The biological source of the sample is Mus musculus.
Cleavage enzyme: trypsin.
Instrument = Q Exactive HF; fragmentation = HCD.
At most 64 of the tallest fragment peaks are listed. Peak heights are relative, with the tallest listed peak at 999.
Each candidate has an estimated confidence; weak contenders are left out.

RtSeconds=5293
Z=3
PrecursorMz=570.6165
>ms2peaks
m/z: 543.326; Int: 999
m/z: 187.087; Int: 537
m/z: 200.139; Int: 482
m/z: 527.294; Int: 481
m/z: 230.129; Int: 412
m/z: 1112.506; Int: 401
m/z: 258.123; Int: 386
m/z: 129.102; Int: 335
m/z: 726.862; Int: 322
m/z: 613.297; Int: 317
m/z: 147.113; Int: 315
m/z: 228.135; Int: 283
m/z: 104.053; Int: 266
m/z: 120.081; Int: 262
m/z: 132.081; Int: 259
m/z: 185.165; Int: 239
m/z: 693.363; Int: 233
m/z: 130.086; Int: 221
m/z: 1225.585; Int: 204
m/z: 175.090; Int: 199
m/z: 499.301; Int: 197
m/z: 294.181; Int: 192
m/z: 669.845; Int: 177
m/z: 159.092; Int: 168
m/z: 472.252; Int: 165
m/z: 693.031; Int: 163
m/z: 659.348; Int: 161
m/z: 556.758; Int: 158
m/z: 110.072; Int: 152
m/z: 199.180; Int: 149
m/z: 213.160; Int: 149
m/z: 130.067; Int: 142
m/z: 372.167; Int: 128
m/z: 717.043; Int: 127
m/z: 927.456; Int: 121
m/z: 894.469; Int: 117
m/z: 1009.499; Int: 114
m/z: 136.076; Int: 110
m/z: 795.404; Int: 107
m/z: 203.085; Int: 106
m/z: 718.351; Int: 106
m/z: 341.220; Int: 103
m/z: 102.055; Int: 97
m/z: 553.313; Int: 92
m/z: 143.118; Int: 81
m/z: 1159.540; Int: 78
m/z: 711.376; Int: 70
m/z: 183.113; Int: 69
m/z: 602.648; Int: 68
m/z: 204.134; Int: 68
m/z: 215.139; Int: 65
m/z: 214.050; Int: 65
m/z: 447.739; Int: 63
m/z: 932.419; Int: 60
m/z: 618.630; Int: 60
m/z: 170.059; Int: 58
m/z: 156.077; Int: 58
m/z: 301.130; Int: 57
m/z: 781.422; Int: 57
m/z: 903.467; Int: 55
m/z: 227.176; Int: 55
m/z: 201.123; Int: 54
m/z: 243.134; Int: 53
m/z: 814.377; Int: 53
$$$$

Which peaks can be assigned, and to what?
[(102.055, "imm. E"), (120.081, "imm. F"), (129.102, "y(1)-18"), (130.086, "y(1)-17"), (147.113, "y(1)"), (159.092, "imm. W"), (230.129, "a(2)"), (258.123, "b(2)"), (294.181, "y(2)"), (341.220, "NLI internal"), (372.167, "b(3)"), (447.739, "y(7)(2+)"), (472.252, "VSRE internal"), (527.294, "WNLI internal"), (556.758, "y(9)(2+)"), (613.297, "y(10)(2+)"), (669.845, "y(11)(2+)"), (718.351, "y(12)-17(2+)"), (726.862, "y(12)(2+)"), (795.404, "y(6)"), (894.469, "y(7)"), (1009.499, "y(8)"), (1112.506, "y(9)"), (1225.585, "y(10)")]

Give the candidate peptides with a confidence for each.
AWNLICDVSREEFK - almost certain

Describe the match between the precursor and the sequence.
m/z (calc) = 570.6154; error = +2.0 ppm.

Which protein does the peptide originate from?
Arginine--tRNA ligase, cytoplasmic (Rars1, Q9D0I9), residues 307 to 320.

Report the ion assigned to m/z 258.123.
m/z 258.123, ion b(2), the first 2 residues (AW), charge 1+.

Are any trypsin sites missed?
n = 1; after R10.